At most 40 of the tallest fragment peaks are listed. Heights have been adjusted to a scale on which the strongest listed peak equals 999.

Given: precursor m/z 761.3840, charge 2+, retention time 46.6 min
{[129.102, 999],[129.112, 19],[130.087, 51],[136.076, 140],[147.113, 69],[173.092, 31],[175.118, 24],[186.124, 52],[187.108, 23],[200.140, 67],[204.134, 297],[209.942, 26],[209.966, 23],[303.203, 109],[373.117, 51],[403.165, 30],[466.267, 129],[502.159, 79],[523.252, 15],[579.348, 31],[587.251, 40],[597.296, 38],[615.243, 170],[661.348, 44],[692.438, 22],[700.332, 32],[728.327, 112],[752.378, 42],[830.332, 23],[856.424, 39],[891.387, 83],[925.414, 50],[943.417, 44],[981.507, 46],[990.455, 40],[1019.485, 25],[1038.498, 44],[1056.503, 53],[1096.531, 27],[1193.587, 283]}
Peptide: EAKPDC(+57.02)ELIYVGK [0.99]
Elemental formula: C67H108N16O22S | Monoisotopic mass: 1520.7545 Da | Precursor mass error: -0.7 ppm | Explained intensity: 90% | Bond coverage: 10 of 12 | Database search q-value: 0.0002 | Protein: uroporphyrinogen-III C-methyltransferase (cobA + hemD, Q180R8) | Measured neutral mass: 1520.753 Da | Residues whose order the peaks leave open: E1-A2, C6-E7
Assigned peaks: 147.113 is y1, 204.134 is y2, 303.203 is y3, 466.267 is y4, 579.348 is y5, 692.438 is y6, 981.507 is y8, 1096.531 is y9, 1193.587 is y10, 597.296 is y10(2+), 661.348 is y11(2+), 830.332 is b7, 943.417 is b8, 1056.503 is b9, 129.102 is y1-18, 130.087 is y1-17, 186.124 is y2-18, 187.108 is y2-17, 523.252 is b5-18, 925.414 is b8-18, 1038.498 is b9-18, 173.092 is a2, 752.378 is parent-18(2+), 200.140 is int(AK), 373.117 is int(PDC(+57.02)), 403.165 is int(C(+57.02)EL), 502.159 is int(PDC(+57.02)E), 615.243 is int(PDC(+57.02)EL), 728.327 is int(PDC(+57.02)ELI), 136.076 is Y immonium

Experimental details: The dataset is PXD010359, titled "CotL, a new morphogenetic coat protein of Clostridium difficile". Sample species: Clostridioides difficile 630. The study characterises CotL, a spore coat protein of Clostridioides difficile needed for assembly of the spore coat and exosporium. Shotgun proteomics of purified spores was used to identify spore proteins. Only one run, from strain 630 spores, is deposited here. Recorded for this sample: strain: 630; material: spores; extract: total spore proteins, urea 8 M. Digestion: trypsin. Instrument: Q Exactive HF (fragmentation by HCD).